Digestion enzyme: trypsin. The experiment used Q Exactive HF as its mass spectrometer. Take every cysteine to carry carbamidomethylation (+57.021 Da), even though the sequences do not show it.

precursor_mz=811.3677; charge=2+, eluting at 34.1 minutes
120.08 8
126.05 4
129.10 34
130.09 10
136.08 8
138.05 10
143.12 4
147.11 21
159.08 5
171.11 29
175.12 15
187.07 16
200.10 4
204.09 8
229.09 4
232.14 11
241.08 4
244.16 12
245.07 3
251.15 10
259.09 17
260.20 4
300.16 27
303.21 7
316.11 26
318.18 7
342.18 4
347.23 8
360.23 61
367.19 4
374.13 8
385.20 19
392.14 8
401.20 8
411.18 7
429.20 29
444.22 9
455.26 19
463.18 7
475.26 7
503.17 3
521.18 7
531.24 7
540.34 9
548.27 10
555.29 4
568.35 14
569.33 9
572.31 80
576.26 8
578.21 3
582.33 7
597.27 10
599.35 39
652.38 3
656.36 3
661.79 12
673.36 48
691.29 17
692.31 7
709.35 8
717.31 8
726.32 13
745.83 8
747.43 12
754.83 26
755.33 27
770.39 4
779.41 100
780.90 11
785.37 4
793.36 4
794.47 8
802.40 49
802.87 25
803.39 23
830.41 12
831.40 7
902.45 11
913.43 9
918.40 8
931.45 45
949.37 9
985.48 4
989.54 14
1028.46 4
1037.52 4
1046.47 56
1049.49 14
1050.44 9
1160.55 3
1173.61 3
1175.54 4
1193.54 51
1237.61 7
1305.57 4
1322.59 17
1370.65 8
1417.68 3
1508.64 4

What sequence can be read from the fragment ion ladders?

The uncharged mass of the precursor at m/z 811.3677 (2+) is 1620.721 Da.

y series from the C-terminal end, starting value H2O + H+ (19.018):
y1 147.11: +128.09 = K
y2 303.21: +156.10 = R
y3 360.23: +57.02 = G
y4 475.26: +115.03 = D
y5 572.31: +97.05 = P
y6 673.36: +101.05 = T
y7 802.40: +129.04 = E
y8 931.45: +129.05 = E
y9 1046.47: +115.02 = D
y10 1193.54: +147.07 = F
y11 1322.59: +129.05 = E
y13 1508.64: +186.05 = possibly A + D, or E + G (order not shown)
Interval from the last y ion to the full peptide (MH+): 113.09 = L/I

b series, read from the N-terminus, beginning at a proton (1.007):
b2 171.11: +170.10 = possibly A + V, or G + L/I (order not shown)
b3 300.16: +129.05 = E
b4 429.20: +129.04 = E
b5 576.26: +147.06 = F
b6 691.29: +115.03 = D
b8 949.37: +258.08 = possibly E + E

Given the precursor mass, the b ion at 171.11 and the y ion at 1508.64 break bonds that are 57.01 apart: G

The matching sequence is LGEEFDEETPDGRK, which has a calculated mass of 1620.727 Da. The steps do not tell L from I, so the letters chosen there are not shown by the ladders.

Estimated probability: 0.99
Identified fragments:
ion	m/z
immonium F	120.08
y1-H2O	129.10
y1-NH3	130.09
a2	143.12
y1	147.11
internal GE-CO	159.08
b2	171.11
internal GE	187.07
internal EE-H2O	241.08
internal DE	245.07
internal EE	259.09
b3	300.16
y2	303.21
internal GEE	316.11
y3	360.23
internal EFD	392.14
a4	401.20
b4-H2O	411.18
b4	429.20
internal GEEF	463.18
y4	475.26
internal EEFD	521.18
a5	548.27
y5-NH3	555.29
y5	572.31
b5	576.26
y10(2+)	597.27
y11(2+)	661.79
y6	673.36
b6	691.29
y12-H2O(2+)	717.31
y12(2+)	726.32
y13-H2O(2+)	745.83
y13(2+)	754.83
y13(2+) isotope	755.33
y7	802.40
y8-H2O	913.43
y8	931.45
b8	949.37
y9-H2O	1028.46
y9	1046.47
y10-H2O	1175.54
y10	1193.54
y11	1322.59
y13	1508.64